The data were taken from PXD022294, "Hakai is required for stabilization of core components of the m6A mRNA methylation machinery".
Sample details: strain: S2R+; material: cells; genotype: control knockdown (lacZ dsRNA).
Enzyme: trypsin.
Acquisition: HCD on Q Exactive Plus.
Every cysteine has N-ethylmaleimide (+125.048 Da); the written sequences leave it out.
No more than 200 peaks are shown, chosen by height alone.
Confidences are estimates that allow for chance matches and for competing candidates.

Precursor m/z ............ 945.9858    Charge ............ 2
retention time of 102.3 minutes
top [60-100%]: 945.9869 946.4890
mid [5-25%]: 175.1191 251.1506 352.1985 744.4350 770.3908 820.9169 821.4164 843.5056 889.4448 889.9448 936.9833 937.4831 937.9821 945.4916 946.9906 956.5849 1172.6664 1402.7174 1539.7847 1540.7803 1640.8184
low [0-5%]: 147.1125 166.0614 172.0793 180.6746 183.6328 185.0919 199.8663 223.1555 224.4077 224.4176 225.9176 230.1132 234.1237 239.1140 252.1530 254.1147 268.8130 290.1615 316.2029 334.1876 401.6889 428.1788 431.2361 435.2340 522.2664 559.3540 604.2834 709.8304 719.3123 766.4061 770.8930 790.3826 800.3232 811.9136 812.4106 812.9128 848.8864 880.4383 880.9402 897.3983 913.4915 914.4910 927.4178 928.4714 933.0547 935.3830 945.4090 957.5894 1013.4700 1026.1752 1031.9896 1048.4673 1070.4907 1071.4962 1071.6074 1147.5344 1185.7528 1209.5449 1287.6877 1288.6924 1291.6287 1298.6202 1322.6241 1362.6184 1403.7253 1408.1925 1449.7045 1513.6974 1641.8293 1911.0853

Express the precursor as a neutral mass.
Multiplying (m/z − 1.00728) by 2 gives a neutral mass of 1889.957 Da.

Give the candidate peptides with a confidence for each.
1. IHTHDDTDLVGQTGIIR (confidence 99%)

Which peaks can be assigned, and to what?
175.1191	y1+
559.3540	y5+
744.4350	y7+
843.5056	y8+
956.5849	y9+
1071.6074	y10+
1172.6664	y11+
1287.6877	y12+
1402.7174	y13+
1539.7847	y14+
770.3908	y14++
1640.8184	y15+
820.9169	y15++
889.4448	y16++
251.1506	b2+
352.1985	b3+
604.2834	b5+
719.3123	b6+
935.3830	b8+
1048.4673	b9+
1147.5344	b10+
811.9136	y15-H2O++
880.4383	y16-H2O++
334.1876	b3-H2O+
223.1555	a2+
936.9833	p-H2O++
945.9869	p++
230.1132	internal-QT
239.1140	internal-HT
252.1530	b2+ 13C
770.8930	y14++ 13C
812.4106	y15-H2O++ 13C
812.9128	y15-H2O++ 13C2
821.4164	y15++ 13C
880.9402	y16-H2O++ 13C
889.9448	y16++ 13C
937.4831	p-H2O++ 13C
937.9821	p-H2O++ 13C2
946.4890	p++ 13C
946.9906	p++ 13C2
957.5894	y9+ 13C
1288.6924	y12+ 13C
1403.7253	y13+ 13C
1540.7803	y14+ 13C
1641.8293	y15+ 13C
Further peaks fit a co-eluting peptide: QHYMQQTLTTSPSSTAGM(+15.99)TSGVSPYR (3+), giving y3+ 435.2340, y4+ 522.2664, y9+ 1013.4700, y10+ 1070.4907, y15+ 1513.6974